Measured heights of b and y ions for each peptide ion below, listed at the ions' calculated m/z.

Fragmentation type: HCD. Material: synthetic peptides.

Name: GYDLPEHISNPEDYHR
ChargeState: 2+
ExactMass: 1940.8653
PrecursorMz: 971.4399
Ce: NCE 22
mz: [1493.677,1467.639,1396.624,1267.581,1130.522,1126.516,1017.438,930.406,925.441,861.398,816.363,812.357,803.884,747.342,675.298,475.241,449.203,336.119,312.178,175.119]
intensity: [246,194,52,163,139,141,509,121,332,114,241,152,903,999,87,378,77,156,70,181]
ion: ["y12","b13","y11","y10","y9","b10","y8","y7","b8","y14++","y6","b7","y13++","y12++","b6","y3","b4","b3","y2","y1"]

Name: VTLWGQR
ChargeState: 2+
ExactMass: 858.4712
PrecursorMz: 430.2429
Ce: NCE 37
mz: [760.410,659.362,546.278,500.287,360.199,330.185,303.178,273.643,201.123,175.119]
intensity: [367,639,999,5,554,6,39,9,194,297]
ion: ["y6","y5","y4","b4","y3","y5++","y2","y4++","b2","y1"]

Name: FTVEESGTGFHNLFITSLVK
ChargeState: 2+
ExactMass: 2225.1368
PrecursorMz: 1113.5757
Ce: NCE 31
mz: [1375.773,1171.683,1034.625,989.518,920.582,875.462,810.941,807.497,783.865,547.345,446.297,359.265,249.123,246.181,147.113]
intensity: [420,506,502,407,312,932,348,444,442,853,397,276,999,505,932]
ion: ["y12","y10","y9","y18++","y8","y16++","y15++","y7","b14++","y5","y4","y3","b2","y2","y1"]

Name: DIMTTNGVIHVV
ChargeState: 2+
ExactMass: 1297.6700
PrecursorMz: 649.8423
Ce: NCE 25
mz: [1181.598,1082.530,1070.566,945.471,939.526,838.478,832.387,737.430,623.388,591.303,566.366,541.769,535.787,470.267,467.298,461.206,419.743,360.159,354.214,229.118,217.155,118.086]
intensity: [43,33,462,38,772,490,28,374,226,312,113,41,679,83,204,218,41,305,263,999,66,99]
ion: ["b11","b10","y10","b9","y9","y8","b8","y7","y6","b11++","y5","b10++","y10++","y9++","y4","b4","y8++","b3","y3","b2","y2","y1"]

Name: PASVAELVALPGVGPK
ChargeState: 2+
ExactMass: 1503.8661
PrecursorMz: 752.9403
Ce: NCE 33
mz: [1407.821,1336.783,1249.751,1150.683,1079.646,950.603,837.519,767.430,738.451,668.361,667.414,555.277,554.330,457.277,426.235,400.255,355.198,301.187,256.129,244.166,169.097,147.113]
intensity: [22,68,45,289,224,255,432,51,474,125,242,154,999,32,172,44,195,210,416,96,288,29]
ion: ["y15","y14","y13","y12","y11","y10","y9","b8","y8","b7","y7","b6","y6","y5","b5","y4","b4","y3","b3","y2","b2","y1"]

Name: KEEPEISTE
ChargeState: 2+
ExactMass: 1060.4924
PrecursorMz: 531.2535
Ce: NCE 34
mz: [914.447,813.399,726.367,675.320,613.283,578.267,484.240,449.224,407.203,387.187,336.140,307.145,258.145,249.108,148.060]
intensity: [70,190,498,71,637,10,55,33,22,350,150,39,83,909,999]
ion: ["b8","b7","b6","y6","b5","y5","b4","y4","b7++","b3","y3","b5++","b2","y2","y1"]

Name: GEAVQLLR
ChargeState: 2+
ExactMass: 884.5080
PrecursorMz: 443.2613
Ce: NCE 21
mz: [711.404,699.451,628.414,598.320,529.346,485.235,414.751,401.287,357.177,350.229,314.711,288.203,265.176,258.108,187.071,175.119]
intensity: [24,811,434,47,999,35,24,256,190,235,108,130,65,525,624,126]
ion: ["b7","y6","y5","b6","y4","b5","y7++","y3","b4","y6++","y5++","y2","y4++","b3","b2","y1"]

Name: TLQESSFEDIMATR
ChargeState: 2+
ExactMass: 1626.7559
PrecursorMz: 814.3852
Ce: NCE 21
mz: [1413.631,1285.573,1281.567,1156.530,1150.526,1069.498,982.466,922.415,835.398,763.861,707.319,706.355,646.304,591.328,559.272,478.244,472.240,347.204,343.198,276.167,215.139,175.119]
intensity: [59,319,37,407,79,270,233,27,226,39,999,137,35,31,86,178,195,175,146,73,127,61]
ion: ["y12","y11","b11","y10","b10","y9","y8","b8","y7","y13++","y12++","y6","b6","y5","b5","y4","b4","y3","b3","y2","b2","y1"]

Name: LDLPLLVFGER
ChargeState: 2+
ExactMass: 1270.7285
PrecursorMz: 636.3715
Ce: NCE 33
mz: [1158.652,1043.625,930.541,833.488,720.404,607.320,552.339,522.316,508.251,465.774,439.255,361.183,342.202,229.118,175.119]
intensity: [58,53,999,214,461,340,51,81,255,382,59,83,80,311,75]
ion: ["y10","y9","y8","y7","y6","y5","b5","y9++","y4","y8++","b4","y3","b3","b2","y1"]

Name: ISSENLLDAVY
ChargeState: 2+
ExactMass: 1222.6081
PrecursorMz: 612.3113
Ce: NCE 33
mz: [943.473,872.436,644.325,531.241,281.150,201.123,182.081]
intensity: [125,287,352,256,237,91,999]
ion: ["b9","b8","b6","b5","y2","b2","y1"]

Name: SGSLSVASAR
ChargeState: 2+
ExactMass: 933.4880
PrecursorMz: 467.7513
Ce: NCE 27
mz: [847.463,790.442,703.410,689.346,602.314,590.326,531.277,503.294,432.209,424.235,404.225,395.725,352.208,345.177,333.188,295.666,252.150,246.156,232.093,175.119,145.061]
intensity: [16,61,151,1,3,999,7,383,40,3,533,10,24,50,129,9,5,27,307,34,96]
ion: ["y9","y8","y7","b8","b7","y6","b6","y5","b5","y9++","y4","y8++","y7++","b4","y3","y6++","y5++","y2","b3","y1","b2"]